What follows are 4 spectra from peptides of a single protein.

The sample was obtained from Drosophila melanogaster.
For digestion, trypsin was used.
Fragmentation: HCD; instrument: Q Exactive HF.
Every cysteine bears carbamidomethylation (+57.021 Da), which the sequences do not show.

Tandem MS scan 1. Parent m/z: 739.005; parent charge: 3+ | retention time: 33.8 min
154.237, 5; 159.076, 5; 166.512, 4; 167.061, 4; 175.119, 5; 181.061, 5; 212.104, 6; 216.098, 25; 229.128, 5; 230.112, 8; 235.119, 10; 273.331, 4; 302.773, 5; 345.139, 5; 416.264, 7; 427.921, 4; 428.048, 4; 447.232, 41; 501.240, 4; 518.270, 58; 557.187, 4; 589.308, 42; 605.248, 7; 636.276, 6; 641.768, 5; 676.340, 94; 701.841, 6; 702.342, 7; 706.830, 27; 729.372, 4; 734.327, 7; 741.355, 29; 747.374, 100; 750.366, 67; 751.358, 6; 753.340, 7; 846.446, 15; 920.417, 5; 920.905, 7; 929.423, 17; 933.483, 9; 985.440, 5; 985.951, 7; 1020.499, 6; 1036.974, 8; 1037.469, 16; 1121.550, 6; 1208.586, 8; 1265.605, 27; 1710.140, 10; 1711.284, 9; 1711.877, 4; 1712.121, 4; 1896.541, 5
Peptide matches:
#1 AASQENDPHGSTSSVASAAGSQR	99%
Labelled peaks:
159.076 → AS internal
175.119 → y1
212.104 → b3-H2O
216.098 → SQ internal
230.112 → b3
235.119 → PH internal
345.139 → SQE internal
447.232 → y4
501.240 → y5-NH3
518.270 → y5
589.308 → y6
641.768 → b13++
676.340 → y7
701.841 → y15++
702.342 → y15++ 13C
729.372 → y8-H2O
741.355 → y16-H2O++
747.374 → y8
750.366 → y16++
846.446 → y9
920.417 → y19-H2O++
920.905 → y19-NH3++
929.423 → y19++
933.483 → y10
1020.499 → y11
1036.974 → y21++
1037.469 → y21++ 13C
1121.550 → y12
1208.586 → y13
1265.605 → y14

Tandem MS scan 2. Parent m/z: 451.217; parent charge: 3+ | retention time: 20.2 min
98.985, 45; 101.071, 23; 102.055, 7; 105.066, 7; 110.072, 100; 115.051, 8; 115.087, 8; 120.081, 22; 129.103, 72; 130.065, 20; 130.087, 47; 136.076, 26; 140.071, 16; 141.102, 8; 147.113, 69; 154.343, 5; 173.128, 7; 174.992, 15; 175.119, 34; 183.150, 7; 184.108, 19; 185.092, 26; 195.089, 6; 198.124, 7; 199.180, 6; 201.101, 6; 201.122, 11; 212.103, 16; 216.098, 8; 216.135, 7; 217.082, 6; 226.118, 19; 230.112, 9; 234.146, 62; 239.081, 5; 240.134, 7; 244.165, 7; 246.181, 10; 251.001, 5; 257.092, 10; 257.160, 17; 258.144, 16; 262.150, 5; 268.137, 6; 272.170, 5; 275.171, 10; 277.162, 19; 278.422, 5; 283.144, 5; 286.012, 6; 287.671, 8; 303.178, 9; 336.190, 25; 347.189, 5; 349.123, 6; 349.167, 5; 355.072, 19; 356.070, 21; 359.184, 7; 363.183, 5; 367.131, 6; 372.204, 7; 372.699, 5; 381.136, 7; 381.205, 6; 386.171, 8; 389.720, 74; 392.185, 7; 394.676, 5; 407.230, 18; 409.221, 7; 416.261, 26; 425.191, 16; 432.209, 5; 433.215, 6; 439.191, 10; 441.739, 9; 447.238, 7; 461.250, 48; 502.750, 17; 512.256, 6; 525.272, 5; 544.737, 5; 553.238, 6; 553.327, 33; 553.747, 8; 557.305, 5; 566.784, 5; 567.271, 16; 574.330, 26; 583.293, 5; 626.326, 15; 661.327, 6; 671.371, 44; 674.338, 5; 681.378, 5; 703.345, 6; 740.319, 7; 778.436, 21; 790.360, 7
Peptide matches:
#1 GGSQEDPQHLQR	99%
Labelled peaks:
101.071 → Q immonium
102.055 → E immonium
110.072 → H immonium
115.051 → b2
175.119 → y1
277.162 → y4++
303.178 → y2
381.205 → y6-NH3++
389.720 → y6++
416.261 → y3
432.209 → y11+++
447.238 → y7++
502.750 → y8-H2O++
553.327 → y4
566.784 → y9-H2O++
567.271 → y9-NH3++
681.378 → y5
778.436 → y6

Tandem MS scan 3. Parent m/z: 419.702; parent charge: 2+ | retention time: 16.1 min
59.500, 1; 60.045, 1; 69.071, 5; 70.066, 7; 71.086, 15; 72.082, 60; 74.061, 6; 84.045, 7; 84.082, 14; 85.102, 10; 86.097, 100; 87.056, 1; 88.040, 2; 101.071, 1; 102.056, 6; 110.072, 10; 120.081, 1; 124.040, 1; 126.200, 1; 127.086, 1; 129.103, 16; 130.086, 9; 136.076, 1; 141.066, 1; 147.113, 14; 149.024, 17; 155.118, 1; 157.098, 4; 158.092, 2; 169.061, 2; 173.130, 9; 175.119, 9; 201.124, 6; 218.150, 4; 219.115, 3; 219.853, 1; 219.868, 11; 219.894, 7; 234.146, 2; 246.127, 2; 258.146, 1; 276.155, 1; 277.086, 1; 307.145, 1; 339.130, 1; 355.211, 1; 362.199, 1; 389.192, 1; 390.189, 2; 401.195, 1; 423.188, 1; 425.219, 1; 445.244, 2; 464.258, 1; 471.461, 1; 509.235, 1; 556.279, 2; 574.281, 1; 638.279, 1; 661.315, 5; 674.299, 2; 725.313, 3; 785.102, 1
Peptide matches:
#1 ISEM(+15.99)QSK	99%
Labelled peaks:
60.045 → S immonium
84.045 → E-H2O immonium
84.082 → K-NH3 immonium
86.097 → L/I immonium
101.071 → Q immonium
102.056 → E immonium
129.103 → y1-H2O
130.086 → y1-NH3
147.113 → y1
173.130 → a2
201.124 → b2
234.146 → y2
362.199 → y3
445.244 → y4-CH4SO
509.235 → y4
574.281 → y5-CH4SO
638.279 → y5
661.315 → y6-CH4SO
725.313 → y6

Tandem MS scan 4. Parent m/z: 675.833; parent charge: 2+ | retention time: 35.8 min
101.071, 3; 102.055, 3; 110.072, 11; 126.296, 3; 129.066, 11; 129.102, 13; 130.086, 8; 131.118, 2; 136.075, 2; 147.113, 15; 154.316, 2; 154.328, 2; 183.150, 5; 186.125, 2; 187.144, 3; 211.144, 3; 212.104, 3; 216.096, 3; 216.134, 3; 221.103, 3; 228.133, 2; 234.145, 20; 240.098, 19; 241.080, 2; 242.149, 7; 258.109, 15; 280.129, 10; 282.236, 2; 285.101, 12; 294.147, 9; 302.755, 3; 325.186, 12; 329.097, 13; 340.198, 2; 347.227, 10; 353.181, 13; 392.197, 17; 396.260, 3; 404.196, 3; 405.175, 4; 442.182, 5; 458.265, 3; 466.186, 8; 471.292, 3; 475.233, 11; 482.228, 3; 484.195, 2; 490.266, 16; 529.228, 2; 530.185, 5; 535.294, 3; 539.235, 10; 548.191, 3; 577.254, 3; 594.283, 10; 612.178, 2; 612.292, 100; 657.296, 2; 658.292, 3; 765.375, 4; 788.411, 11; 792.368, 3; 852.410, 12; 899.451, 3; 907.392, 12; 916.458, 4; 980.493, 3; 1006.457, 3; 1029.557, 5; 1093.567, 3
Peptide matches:
#1 EQLQSTELQM(+15.99)K	99%
Labelled peaks:
101.071 → Q immonium
102.055 → a1
129.102 → y1-H2O
130.086 → y1-NH3
147.113 → y1
240.098 → b2-H2O
241.080 → b2-NH3
258.109 → b2
294.147 → y2
353.181 → b3-H2O
404.196 → y3-H2O
405.175 → y3-NH3
471.292 → y4-CH4SO
482.228 → b4-NH3
535.294 → y4
765.375 → y6
788.411 → y7-CH4SO
852.410 → y7
1029.557 → y9-CH4SO
1093.567 → y9

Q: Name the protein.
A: Uncharacterized protein, isoform D (Dmel\CG18304, M9PCE3).